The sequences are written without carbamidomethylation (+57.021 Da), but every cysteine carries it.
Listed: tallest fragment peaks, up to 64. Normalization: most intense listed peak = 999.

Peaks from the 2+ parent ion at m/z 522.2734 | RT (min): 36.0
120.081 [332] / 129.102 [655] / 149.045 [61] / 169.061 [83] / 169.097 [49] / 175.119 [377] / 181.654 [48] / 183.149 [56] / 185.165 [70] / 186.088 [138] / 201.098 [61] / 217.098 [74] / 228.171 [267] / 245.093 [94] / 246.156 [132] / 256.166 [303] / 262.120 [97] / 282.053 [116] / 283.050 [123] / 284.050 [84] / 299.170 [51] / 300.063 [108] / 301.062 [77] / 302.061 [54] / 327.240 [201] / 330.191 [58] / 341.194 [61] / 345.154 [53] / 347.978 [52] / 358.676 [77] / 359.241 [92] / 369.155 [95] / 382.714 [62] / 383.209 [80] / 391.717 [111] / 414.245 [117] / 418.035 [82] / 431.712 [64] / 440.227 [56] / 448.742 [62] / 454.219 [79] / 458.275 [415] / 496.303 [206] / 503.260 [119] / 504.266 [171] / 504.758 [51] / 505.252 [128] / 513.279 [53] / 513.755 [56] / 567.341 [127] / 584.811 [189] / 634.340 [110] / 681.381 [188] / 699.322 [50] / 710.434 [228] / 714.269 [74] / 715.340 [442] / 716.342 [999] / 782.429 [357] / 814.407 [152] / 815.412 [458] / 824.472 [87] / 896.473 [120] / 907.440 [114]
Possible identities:
1. FNTNAHLAR	0.99
PTMs: none
Elemental formula: C45H70N16O13
Calculated mass: 1042.5308 Da
Intensity explained: 27%
Bond coverage: 8 of 8
Protein's organism: Mycobacterium tuberculosis
Observed mass: 1042.532 Da
Stretches of unproven order: none
Interpreted peaks:
120.081 [332] immonium F / 129.102 [655] ? / 149.045 [61] ? / 169.061 [83] ? / 169.097 [49] ? / 175.119 [377] y1+ / 181.654 [48] ? / 183.149 [56] ? / 185.165 [70] ? / 186.088 [138] ? / 201.098 [61] ? / 217.098 [74] ? / 228.171 [267] ? / 245.093 [94] b2-NH3+ / 246.156 [132] y2+ / 256.166 [303] ? / 262.120 [97] b2+ / 282.053 [116] ? / 283.050 [123] ? / 284.050 [84] ? / 299.170 [51] ? / 300.063 [108] ? / 301.062 [77] ? / 302.061 [54] ? / 327.240 [201] ? / 330.191 [58] ? / 341.194 [61] y6++ / 345.154 [53] b3-H2O+ / 347.978 [52] ? / 358.676 [77] ? / 359.241 [92] y3+ / 369.155 [95] ? / 382.714 [62] y7-H2O++ / 383.209 [80] y7-NH3++ / 391.717 [111] y7++ / 414.245 [117] ? / 418.035 [82] ? / 431.712 [64] ? / 440.227 [56] y8-NH3++ / 448.742 [62] y8++ / 454.219 [79] ? / 458.275 [415] ? / 496.303 [206] y4+ / 503.260 [119] ? / 504.266 [171] ? / 504.758 [51] ? / 505.252 [128] ? / 513.279 [53] ? / 513.755 [56] precursor-NH3++ / 567.341 [127] y5+ / 584.811 [189] ? / 634.340 [110] ? / 681.381 [188] y6+ / 699.322 [50] ? / 710.434 [228] ? / 714.269 [74] ? / 715.340 [442] ? / 716.342 [999] ? / 782.429 [357] y7+ / 814.407 [152] ? / 815.412 [458] ? / 824.472 [87] ? / 896.473 [120] y8+ / 907.440 [114] ?
Likely also present: VKVPDNVDR/2 at m/z 521.29, with b2+ 228.171, b3+ 327.240, y4+ 503.260, y6+ 715.340, y7+ 814.407

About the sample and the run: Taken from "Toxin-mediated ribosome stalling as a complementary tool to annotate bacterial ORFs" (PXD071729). Origin (species): Mycobacterium tuberculosis H37Rv. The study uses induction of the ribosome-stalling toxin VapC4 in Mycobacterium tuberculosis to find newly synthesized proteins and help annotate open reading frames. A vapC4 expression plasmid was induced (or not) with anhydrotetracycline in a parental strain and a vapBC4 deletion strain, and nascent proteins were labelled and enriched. Digest: trypsin. Spectra from Orbitrap Eclipse.